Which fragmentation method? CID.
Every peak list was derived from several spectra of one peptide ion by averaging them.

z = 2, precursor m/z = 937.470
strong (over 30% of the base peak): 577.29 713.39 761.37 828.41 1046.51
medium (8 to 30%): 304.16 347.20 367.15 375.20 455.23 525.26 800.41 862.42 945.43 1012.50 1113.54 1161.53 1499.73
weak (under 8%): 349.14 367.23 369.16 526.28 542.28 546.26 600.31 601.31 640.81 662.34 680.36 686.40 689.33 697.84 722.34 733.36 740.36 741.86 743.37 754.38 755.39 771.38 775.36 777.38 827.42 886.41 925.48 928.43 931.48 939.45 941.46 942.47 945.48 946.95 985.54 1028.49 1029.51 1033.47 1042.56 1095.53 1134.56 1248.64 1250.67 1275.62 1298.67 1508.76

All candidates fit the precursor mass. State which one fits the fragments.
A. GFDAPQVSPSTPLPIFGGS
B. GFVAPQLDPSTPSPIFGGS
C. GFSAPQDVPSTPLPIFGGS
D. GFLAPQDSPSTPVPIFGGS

GFVAPQLDPSTPSPIFGGS, labeled B. The matched b and y ions number 2 for A, 15 for B, 2 for C and 2 for D.

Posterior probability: 99%
Assignments: 304.16 [b3], 347.20 [a4], 349.14 [y4-H2O], 367.15 [y4], 375.20 [b4], 542.28 [internal PSPIF], 577.29 [y6], 600.31 [b6], 713.39 [b7], 743.37 [y8-H2O], 761.37 [y8], 800.41 [a8], 828.41 [b8], 862.42 [y9], 925.48 [b9], 928.43 [precursor-H2O²⁺], 1012.50 [b10], 1028.49 [y11-H2O], 1029.51 [y11-H2O 13C], 1046.51 [y11], 1095.53 [b11-H2O], 1113.54 [b11], 1161.53 [y12], 1499.73 [y15]